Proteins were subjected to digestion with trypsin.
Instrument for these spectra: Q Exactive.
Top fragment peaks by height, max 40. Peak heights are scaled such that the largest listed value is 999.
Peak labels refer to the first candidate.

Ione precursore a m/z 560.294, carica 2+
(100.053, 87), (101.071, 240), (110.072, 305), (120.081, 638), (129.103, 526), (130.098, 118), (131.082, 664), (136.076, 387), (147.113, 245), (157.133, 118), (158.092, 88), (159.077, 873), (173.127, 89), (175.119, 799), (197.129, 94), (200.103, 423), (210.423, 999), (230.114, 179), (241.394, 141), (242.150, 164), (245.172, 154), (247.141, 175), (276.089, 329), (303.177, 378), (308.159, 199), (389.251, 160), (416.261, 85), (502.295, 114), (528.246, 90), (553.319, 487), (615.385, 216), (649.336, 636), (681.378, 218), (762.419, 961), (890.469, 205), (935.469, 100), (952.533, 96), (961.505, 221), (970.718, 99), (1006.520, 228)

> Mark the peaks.
175.119 = y1 | 389.251 = y3 | 649.336 = y5 | 762.419 = y6 | 890.469 = y7 | 159.077 = b2 | 230.114 = b3 | 158.092 = y1-NH3 | 131.082 = a2 | 101.071 = imm(Q)

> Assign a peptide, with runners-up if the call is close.
SAAQLMETIR 99%

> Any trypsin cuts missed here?
None.

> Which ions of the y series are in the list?
y1, y3, y5, y6 and y7.

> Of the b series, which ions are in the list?
b2 and b3.